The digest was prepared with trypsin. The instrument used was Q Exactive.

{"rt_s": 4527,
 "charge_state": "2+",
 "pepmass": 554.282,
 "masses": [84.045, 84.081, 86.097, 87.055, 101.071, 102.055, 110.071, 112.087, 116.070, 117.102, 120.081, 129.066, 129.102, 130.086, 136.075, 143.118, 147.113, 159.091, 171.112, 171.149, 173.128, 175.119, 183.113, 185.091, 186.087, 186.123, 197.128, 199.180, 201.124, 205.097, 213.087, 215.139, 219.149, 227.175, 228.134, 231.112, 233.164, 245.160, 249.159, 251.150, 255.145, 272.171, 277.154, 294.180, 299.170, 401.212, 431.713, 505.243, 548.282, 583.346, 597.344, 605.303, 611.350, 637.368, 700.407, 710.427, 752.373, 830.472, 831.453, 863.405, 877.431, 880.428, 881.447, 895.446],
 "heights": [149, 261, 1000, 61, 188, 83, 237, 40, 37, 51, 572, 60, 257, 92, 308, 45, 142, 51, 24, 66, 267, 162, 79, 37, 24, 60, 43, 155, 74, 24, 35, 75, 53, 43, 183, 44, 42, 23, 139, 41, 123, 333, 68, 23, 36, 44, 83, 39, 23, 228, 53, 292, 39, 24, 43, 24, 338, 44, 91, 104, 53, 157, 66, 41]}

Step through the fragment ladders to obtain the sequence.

Precursor (2+) at m/z 554.282: neutral mass 1106.549 Da.

Starting from water plus a proton (19.018), the y series reads from the C-terminus:
y1 175.119: +156.101 = R
y2 272.171: +97.052 = P
y3 401.212: +129.041 = E
y4 548.282: +147.070 = F
y5 605.303: +57.021 = G
y6 752.373: +147.070 = F
y7 880.428: +128.055 = Q
Mass difference, last y ion to MH+: 227.13 = a gap that fits A + R, or L/I + N, or Q + V (order open)

b-ion series, N-terminus onward, starting at 1.007 (a proton):
b(n) 129.066: +128.059 = a gap that fits Q, or A + G (order open)
b(n) 228.134: +99.068 = V

These singly charged ions give only part of the sequence: <gap 128.059>VQFGFEPR.

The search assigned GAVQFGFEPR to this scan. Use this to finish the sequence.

The gap of 128.059 is GA, calculated 128.059.
Peptide mass: 1106.551 Da (calculated).

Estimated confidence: confident
Ion assignments:
* 84.045 = E-H2O immonium
* 101.071 = a(2)+
* 102.055 = E immonium
* 112.087 = R-NH3 immonium
* 120.081 = F immonium
* 129.066 = b(2)+
* 175.119 = y(1)+
* 228.134 = b(3)+
* 255.145 = y(2)-NH3+
* 272.171 = y(2)+
* 299.170 = int. AVQ
* 401.212 = y(3)+
* 431.713 = y(7)-H2O++
* 548.282 = y(4)+
* 605.303 = y(5)+
* 752.373 = y(6)+
* 863.405 = y(7)-NH3+
* 880.428 = y(7)+